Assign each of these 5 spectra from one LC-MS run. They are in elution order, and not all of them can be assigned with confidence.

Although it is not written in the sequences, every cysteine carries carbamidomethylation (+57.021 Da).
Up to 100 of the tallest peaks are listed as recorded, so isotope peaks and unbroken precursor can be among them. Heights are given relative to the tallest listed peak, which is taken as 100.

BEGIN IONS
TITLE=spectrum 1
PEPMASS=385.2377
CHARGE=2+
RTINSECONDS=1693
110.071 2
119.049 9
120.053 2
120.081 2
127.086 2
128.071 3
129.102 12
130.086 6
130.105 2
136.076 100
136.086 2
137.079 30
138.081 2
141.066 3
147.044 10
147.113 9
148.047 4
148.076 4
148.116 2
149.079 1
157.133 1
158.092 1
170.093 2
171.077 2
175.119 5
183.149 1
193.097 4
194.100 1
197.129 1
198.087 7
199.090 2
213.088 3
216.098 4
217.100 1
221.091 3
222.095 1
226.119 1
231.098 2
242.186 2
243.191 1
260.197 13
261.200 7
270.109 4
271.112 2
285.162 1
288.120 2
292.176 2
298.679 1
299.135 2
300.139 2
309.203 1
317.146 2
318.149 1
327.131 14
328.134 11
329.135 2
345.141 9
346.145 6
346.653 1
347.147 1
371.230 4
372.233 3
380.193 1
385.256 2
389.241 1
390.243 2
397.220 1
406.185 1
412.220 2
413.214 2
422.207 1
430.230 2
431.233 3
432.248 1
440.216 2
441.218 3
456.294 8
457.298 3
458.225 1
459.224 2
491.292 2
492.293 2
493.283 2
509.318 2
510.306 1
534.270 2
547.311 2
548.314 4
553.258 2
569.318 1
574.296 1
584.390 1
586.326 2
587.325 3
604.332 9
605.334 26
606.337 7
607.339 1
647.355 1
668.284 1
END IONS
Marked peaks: -
Matches: none found

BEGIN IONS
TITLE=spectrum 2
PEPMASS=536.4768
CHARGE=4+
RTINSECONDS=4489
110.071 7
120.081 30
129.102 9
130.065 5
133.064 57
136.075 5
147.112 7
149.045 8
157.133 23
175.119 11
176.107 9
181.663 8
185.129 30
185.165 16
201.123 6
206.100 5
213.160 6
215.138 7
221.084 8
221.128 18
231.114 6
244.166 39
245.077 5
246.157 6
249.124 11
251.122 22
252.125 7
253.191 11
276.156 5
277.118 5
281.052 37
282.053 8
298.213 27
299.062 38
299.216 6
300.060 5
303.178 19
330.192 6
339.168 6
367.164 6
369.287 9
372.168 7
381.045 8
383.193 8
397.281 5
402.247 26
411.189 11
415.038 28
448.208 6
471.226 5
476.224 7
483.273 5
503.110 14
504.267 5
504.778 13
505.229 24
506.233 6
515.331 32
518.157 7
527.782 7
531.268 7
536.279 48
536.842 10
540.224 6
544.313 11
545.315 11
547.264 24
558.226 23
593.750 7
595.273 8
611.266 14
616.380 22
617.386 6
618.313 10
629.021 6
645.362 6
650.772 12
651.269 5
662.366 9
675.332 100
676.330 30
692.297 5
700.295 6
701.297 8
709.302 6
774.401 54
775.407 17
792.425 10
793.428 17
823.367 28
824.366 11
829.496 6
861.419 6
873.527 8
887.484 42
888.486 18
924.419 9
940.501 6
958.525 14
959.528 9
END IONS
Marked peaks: 175.119 y1 +R, 246.157 y2 +A, 540.224 y4 +M(ox)M(ox), 611.266 y5 +A, 372.168 b3 +AYH, 558.226 b10++, 593.750 b11++ +A, 650.772 b12++ +N, 701.297 b13++ +T, 547.264 y5-CH4SO, 692.297 b13-H2O++, 110.071 immonium H, 136.075 immonium Y, 651.269 b12++ M+1
Matches:
#1 AYHAMSSTHEANTMAM(ox)M(ox)AR	medium, 80%
#2 AYHAMSSTHEANTM(ox)AMM(ox)AR	very low, 5%
Protein match: ESAT-6-like protein EsxH (esxH, P9WNK3)
Species: Mycobacterium tuberculosis
Another precursor seems to contribute: LALVGLGGDEK, charge 2, m/z 536.31; its peaks: 147.112 y1, 185.129 b2, 276.156 y2, 298.213 b3, 397.281 b4, 505.229 y5, 618.313 y6, 675.332 y7, 774.401 y8, 887.484 y9, 958.525 y10

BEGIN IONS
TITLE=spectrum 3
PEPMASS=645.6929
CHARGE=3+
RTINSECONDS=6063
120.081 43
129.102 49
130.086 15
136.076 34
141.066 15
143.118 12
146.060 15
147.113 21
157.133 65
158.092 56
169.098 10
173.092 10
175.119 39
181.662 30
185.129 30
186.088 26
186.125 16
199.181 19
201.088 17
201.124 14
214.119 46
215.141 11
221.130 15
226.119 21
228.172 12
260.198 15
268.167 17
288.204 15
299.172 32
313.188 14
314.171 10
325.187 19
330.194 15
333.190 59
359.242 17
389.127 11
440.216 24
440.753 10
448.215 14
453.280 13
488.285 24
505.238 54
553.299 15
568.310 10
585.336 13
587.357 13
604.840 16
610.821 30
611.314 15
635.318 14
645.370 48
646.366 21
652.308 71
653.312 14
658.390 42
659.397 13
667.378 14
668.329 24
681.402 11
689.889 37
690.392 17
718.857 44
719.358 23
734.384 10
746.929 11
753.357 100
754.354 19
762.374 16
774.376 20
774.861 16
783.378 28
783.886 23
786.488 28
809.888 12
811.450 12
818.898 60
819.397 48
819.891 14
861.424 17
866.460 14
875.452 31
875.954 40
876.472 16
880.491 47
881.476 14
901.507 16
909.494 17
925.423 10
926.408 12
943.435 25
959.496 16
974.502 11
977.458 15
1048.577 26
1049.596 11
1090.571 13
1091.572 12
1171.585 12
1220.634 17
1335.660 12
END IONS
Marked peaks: -
Matches: no reliable match
Seems to contain ions of: NALAETDGDFDKAVEALR, charge 3, m/z 645.66; its peaks: 175.119 y1, 186.088 b2, 288.204 y2, 299.172 b3, 359.242 y3, 488.285 y4, 658.390 y6, 786.488 y7, 901.507 y8, 1048.577 y9, 1220.634 y11, 1335.660 y12

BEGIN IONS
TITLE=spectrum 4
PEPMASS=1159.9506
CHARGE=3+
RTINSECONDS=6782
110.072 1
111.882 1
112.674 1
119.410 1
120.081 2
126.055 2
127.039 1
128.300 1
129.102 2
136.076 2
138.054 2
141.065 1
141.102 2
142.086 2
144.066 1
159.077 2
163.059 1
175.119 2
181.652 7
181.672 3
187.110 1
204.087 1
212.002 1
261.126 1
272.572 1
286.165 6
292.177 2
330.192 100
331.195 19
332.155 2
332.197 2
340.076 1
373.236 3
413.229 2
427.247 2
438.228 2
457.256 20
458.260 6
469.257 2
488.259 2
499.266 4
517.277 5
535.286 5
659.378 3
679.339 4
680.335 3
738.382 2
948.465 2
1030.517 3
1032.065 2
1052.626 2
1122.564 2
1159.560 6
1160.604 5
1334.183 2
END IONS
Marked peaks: -
Matches: unknown

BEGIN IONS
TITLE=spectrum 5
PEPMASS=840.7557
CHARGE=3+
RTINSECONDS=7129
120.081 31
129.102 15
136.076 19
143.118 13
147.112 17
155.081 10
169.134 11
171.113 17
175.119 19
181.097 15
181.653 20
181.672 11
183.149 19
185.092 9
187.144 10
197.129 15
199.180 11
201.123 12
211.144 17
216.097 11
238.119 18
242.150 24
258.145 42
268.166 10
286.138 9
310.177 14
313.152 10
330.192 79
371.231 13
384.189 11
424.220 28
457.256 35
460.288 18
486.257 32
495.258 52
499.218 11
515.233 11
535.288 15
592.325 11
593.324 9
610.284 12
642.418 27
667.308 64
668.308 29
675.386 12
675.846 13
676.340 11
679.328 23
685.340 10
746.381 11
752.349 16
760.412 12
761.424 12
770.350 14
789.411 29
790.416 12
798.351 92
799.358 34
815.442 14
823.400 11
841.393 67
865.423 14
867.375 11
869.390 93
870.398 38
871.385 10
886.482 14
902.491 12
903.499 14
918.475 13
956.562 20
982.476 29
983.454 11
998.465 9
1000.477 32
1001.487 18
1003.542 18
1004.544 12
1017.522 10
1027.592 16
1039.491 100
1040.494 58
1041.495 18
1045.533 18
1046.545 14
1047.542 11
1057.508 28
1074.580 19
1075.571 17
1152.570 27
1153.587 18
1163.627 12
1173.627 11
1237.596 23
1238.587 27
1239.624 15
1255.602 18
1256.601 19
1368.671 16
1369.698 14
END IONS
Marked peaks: -
Matches: no confident match

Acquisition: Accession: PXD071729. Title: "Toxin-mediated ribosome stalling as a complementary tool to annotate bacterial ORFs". The sample analysed here came from Mycobacterium tuberculosis H37Rv. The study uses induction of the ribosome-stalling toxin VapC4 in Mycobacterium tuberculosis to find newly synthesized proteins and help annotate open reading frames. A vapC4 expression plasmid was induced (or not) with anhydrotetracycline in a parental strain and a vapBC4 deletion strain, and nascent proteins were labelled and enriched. Digestion enzyme: trypsin. Analysis was carried out on Orbitrap Eclipse.